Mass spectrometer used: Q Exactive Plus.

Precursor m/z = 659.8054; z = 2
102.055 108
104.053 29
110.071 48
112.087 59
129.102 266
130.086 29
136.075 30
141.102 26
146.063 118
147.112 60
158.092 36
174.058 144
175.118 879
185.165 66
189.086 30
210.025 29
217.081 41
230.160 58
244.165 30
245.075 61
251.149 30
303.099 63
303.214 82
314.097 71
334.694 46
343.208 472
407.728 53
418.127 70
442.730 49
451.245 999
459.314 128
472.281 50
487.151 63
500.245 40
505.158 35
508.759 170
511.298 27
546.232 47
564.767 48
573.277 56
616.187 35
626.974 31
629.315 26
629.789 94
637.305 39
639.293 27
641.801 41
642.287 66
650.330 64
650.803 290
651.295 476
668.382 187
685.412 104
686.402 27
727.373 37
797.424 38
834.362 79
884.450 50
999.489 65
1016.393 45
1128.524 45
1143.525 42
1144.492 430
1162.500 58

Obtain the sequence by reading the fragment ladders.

With m/z 659.8054 and charge 2+, the precursor has a neutral mass of 1317.596 Da.

y series, C-terminal residue first, counted from water plus a proton (19.018):
y1 175.118: +156.100 = R
y2 303.214: +128.096 = K
y3 459.314: +156.100 = R
y5 685.412: +226.098 = perhaps E + P (order unknown)
Mass difference, last y ion to MH+: 633.19 = a gap, not read here

b series | from N-terminus | start H+ (1.007):
b1 174.058: +173.051 = M with the terminal +42.01
b2 303.099: +129.041 = E
b3 418.127: +115.028 = D
b4 505.158: +87.031 = S
b 1016.393: +511.235 = a gap, not read here
b 1144.492: +128.099 = K
From the final b ion to the whole peptide (MH+ minus water): 156.10 = R

b 505.158 plus y 685.412 differs from the neutral mass plus two protons by 129.04 = E

Result: (ac)-MEDSE<gap 226.098>RKR, incomplete where a mass is shown.

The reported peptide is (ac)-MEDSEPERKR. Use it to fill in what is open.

Gap 226.098 -> PE (226.095)
Its calculated mass is 1317.598 Da, and the precursor gives 1317.596.

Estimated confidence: firm
Peak assignments:
y1+	175.118
y2+	303.214
y3+	459.314
y5+	685.412
y5++	343.208
y6++	407.728
y7++	451.245
y8++	508.759
y9++	573.277
b1+	174.058
b2+	303.099
b3+	418.127
b4+	505.158
b8+	1016.393
b9+	1144.492
y1-NH3+	158.092
y5-NH3+	668.382
y5-NH3++	334.694
y6-NH3+	797.424
y7-NH3+	884.450
y7-NH3++	442.730
y8-NH3+	999.489
y8-NH3++	500.245
y9-NH3+	1128.524
y9-NH3++	564.767
b4-H2O+	487.151
b5-H2O+	616.187
a1+	146.063
precursor-H2O++	650.803
precursor-NH3++	651.295
int SE-CO	189.086
int SE	217.081
int ED	245.075
int PERK	511.298
immonium E	102.055
immonium M	104.053
immonium R-NH3	112.087